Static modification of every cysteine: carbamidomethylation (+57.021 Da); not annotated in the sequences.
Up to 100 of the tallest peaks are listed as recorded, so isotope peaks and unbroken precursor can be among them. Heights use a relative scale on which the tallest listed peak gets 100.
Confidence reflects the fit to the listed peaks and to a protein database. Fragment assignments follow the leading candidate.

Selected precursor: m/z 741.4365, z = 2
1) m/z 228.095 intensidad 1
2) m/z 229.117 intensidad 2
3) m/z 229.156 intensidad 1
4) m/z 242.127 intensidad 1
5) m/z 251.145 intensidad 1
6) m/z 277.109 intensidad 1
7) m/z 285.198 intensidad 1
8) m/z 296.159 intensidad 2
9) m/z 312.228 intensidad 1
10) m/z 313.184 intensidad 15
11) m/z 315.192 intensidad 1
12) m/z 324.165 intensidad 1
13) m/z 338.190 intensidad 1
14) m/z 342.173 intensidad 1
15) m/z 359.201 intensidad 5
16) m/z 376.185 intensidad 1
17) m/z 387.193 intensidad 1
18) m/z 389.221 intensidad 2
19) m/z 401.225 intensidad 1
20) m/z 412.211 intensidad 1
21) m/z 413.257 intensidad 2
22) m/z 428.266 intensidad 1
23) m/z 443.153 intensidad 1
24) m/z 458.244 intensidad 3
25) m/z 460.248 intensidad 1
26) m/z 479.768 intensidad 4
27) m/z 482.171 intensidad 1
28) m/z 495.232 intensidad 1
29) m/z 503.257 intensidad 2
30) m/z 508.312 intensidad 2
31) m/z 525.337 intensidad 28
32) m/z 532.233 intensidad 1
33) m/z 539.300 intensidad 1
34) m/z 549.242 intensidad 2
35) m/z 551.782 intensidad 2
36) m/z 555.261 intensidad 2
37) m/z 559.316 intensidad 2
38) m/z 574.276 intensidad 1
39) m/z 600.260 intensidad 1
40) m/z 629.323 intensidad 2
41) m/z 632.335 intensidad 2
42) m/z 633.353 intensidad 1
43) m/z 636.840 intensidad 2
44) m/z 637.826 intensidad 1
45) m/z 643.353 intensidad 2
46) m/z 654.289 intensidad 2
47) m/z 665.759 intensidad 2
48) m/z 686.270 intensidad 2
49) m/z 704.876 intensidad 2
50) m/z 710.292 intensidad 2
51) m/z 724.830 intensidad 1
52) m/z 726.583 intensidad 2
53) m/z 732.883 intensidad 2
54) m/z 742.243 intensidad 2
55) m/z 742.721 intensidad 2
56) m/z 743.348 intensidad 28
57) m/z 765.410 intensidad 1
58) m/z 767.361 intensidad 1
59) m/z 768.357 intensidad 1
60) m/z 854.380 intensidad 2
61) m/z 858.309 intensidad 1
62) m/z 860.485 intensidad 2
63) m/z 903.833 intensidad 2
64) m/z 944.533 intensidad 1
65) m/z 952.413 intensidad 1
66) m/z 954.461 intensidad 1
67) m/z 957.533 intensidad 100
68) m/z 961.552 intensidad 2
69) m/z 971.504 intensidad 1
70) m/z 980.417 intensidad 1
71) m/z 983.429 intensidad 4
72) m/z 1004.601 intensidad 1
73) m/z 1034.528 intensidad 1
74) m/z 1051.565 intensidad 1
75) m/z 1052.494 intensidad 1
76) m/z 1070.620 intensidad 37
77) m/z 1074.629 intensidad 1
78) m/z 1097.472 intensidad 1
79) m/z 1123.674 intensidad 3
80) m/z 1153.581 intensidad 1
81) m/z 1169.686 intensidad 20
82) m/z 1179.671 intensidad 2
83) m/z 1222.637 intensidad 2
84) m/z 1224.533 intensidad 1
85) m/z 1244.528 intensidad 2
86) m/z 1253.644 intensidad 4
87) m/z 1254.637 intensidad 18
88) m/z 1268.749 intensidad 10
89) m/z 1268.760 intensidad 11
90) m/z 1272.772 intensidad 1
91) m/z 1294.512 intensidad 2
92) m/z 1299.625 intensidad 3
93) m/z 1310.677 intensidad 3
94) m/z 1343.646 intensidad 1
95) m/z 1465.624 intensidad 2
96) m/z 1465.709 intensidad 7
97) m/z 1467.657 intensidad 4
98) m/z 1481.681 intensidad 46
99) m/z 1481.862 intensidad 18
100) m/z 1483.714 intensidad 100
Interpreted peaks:
359.201: y3 +PSR
460.248: y4 +T
559.316: y5 +V
860.485: y7 +K(+86.04)S
957.533: y8 +P
1070.620: y9 +I
1169.686: y10 +V
1268.760: y11 +V
313.184: b3 +NVV
525.337: b5 +VI
1123.674: b10
342.173: y3-17
629.323: y6-17
296.159: b3-17
508.312: b5-17
1004.601: b9-18
285.198: a3
1481.862: precursor
312.228: internal VVI
Proposed peptide: NVVVIPK(+86.04)SVTPSR (strong, 90%)
PTMs: hydroxyisobutyrylation on K7
Molecular formula: C66H116N18O20
Calculated mass: 1480.8613 Da
Mass error: -1.9 ppm
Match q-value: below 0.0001
Measured neutral mass: 1480.858 Da

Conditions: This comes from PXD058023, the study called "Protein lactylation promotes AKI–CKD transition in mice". The sample material stems from Mus musculus. Experimental condition: material: kidney. Enzyme: trypsin. The mass spectrometer was timsTOF Pro. These are deconvoluted peaks, so an ion of higher charge, the precursor included, can appear at its 1+ m/z.